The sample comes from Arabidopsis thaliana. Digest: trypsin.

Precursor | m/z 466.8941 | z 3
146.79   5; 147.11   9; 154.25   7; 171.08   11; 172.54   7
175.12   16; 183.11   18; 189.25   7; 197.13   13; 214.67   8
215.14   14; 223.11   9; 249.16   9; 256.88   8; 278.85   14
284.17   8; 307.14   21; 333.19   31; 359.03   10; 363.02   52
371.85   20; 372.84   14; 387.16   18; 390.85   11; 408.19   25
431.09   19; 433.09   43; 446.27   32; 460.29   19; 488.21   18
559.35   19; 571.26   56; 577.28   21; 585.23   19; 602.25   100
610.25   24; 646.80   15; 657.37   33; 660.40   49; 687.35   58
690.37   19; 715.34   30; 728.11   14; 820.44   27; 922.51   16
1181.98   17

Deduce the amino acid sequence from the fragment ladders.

From precursor m/z 466.8941 and charge 3+, the neutral mass comes to 1397.660 Da.

y series, C-terminal residue first, counted from water plus a proton (19.018):
y1 147.11: +128.09 = K
y2 307.14: +160.03 = C(+57.02)
y3 408.19: +101.05 = T
y4 571.26: +163.07 = Y
Remaining mass between the last y ion and MH+: 827.41 = a stretch that the mass alone does not identify

b-ion ladder, read starting at the N-terminus, from a single proton (1.007):
b? 387.16: +386.15 = a stretch that the mass alone does not identify
b? 488.21: +101.05 = T
b? 602.25: +114.04 = N
b? 715.34: +113.09 = L/I

Given the precursor mass, the b ion at 715.34 and the y ion at 571.26 break bonds that are 113.08 apart: L/I

What the steps support is (386.15 Da)TNLLYTC(+57.02)K; they leave the rest open. Mass does not tell L from I, so L stands for either.

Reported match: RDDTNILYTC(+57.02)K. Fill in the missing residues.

RDD weighs 386.155, for the gap of 386.15.
Calculated mass 1397.661 Da; observed 1397.660 Da.

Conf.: 99%
Annotated peaks:
m/z 147.11: y1
m/z 307.14: y2
m/z 387.16: b3
m/z 408.19: y3
m/z 488.21: b4
m/z 571.26: y4
m/z 585.23: b5-NH3
m/z 602.25: b5
m/z 687.35: a6
m/z 715.34: b6